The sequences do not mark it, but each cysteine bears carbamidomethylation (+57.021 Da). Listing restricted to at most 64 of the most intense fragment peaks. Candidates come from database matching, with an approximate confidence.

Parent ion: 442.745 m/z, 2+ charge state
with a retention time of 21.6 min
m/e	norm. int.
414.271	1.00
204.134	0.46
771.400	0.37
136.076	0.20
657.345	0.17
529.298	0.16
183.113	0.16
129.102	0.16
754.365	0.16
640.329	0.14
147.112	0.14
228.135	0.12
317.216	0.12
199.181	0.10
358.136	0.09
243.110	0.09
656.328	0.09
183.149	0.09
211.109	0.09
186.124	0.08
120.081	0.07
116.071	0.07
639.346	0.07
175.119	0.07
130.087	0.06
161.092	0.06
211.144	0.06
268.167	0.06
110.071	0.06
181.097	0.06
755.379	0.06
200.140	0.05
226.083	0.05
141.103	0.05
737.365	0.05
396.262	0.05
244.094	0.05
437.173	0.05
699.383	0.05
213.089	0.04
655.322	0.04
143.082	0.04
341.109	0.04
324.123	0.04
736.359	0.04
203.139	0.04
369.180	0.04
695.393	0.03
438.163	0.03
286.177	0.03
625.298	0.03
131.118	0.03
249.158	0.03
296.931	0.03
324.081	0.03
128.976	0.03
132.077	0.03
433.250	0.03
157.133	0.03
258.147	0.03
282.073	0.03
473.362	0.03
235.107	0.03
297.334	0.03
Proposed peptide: INQDPLGK (prob. 0.99)
Formula: C38H65N11O13
Calculated monoisotopic mass: 883.4763 Da
Explained intensity: 63%
Backbone bonds with an ion: 7 of 7
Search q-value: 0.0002
Taxon: Homo sapiens
Residues whose order the peaks leave open: none
Fragment ions: 414.271 y4; 204.134 y2; 771.400 y7; 529.298 y5; 129.102 y1-H2O; 754.365 y7-NH3; 640.329 y6-NH3; 147.112 y1; 228.135 b2; 317.216 y3; 358.136 internal-NQD; 243.110 internal-NQ; 183.149 internal-PL-CO; 211.109 b2-NH3; 186.124 y2-H2O; 639.346 y6-H2O; 130.087 y1-NH3; 211.144 internal-PL; 268.167 internal-PLG; 200.140 a2; 396.262 y4-H2O; 244.094 internal-QD; 213.089 internal-DP

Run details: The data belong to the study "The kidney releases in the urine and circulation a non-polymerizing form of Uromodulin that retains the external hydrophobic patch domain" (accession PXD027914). The biological source of the sample is Homo sapiens. The sample: material: urine; method: Orbitrap Exploris 480, FAIMS 3 compensation voltages, 180 min gradient. The peptides come from proteins digested with trypsin. Acquired with HCD fragmentation.